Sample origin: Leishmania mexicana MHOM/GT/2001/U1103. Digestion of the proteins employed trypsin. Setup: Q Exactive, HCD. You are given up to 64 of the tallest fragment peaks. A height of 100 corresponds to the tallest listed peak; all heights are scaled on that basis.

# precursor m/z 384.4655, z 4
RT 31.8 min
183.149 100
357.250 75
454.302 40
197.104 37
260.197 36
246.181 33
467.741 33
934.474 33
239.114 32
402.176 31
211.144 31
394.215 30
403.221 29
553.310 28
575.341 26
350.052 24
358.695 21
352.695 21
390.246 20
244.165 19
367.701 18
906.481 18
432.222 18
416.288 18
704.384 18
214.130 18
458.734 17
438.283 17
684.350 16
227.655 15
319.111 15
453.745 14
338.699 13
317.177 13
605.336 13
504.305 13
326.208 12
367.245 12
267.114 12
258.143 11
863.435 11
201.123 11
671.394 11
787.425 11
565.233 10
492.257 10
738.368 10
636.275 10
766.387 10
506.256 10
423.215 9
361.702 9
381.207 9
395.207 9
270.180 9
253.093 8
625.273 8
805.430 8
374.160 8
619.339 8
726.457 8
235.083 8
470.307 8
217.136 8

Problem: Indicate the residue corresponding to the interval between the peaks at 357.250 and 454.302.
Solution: The spacing of 97.052 matches proline (P), whose residue mass is 97.053.

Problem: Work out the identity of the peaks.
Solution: 260.197: y2, 357.250: y3, 454.302: y4, 227.655: y4^2, 438.283: b4, 575.341: b5, 704.384: b6, 352.695: b6^2, 805.430: b7, 403.221: b7^2, 934.474: b8, 467.741: b8^2, 787.425: b7-H2O, 394.215: b7-H2O^2, 458.734: b8-H2O^2, 906.481: a8, 367.245: internal-PIR, 504.305: internal-PIRH

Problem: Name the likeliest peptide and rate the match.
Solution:
1) APIRHETEFPPIK (prob. 0.99)

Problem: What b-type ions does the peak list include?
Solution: b4, b5, b6, b7 and b8.

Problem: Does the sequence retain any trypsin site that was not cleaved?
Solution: No cut occurred after R4, so the count is 1.